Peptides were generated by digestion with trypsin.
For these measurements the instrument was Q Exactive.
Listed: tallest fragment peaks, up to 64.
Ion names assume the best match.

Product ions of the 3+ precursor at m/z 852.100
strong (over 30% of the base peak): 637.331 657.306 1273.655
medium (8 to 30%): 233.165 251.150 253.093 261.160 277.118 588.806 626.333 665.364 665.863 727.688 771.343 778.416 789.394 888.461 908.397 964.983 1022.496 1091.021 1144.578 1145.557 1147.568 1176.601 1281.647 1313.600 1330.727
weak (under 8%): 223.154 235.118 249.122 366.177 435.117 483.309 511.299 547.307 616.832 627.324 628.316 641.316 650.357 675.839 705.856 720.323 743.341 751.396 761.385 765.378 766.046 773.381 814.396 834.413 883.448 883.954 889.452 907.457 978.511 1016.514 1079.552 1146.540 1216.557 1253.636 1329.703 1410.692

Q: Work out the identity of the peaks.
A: y6 = 650.357, y7 +Q = 778.416, y8 +E = 907.457, y9 +A = 978.511, y10 +T = 1079.552, y11 +P = 1176.601, y11 2+ = 588.806, y12 +P = 1273.655, y12 2+ = 637.331, y13 +H = 1410.692, y13 2+ = 705.856, y16 2+ +VQQ = 883.448, y17 2+ +Y = 964.983, y18 2+ +D = 1022.496, y19 2+ +H = 1091.021, y19 3+ = 727.688, y20 2+ +L = 1147.568, y20 3+ = 765.378, b2 +LF = 261.160, b4 +LH = 511.299, b5 +D = 626.333, b6 +Y = 789.394, b7 +V = 888.461, b8 +Q = 1016.514, b9 +Q = 1144.578, b10 +H = 1281.647, b10 2+ = 641.316, y7-NH3 = 761.385, y8-H2O = 889.452, y12-H2O 2+ = 628.316, a2 = 233.165, a4 = 483.309, a10 = 1253.636, LH-CO internal = 223.154, HP internal = 235.118, LH internal = 251.150, HD internal = 253.093, LHD internal = 366.177, y16 2+ iso1 = 883.954

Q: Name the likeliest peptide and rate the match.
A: LFLHDYVQQHPPTAEQAAGLYR
Estimated confidence: 99%
Alternatives: none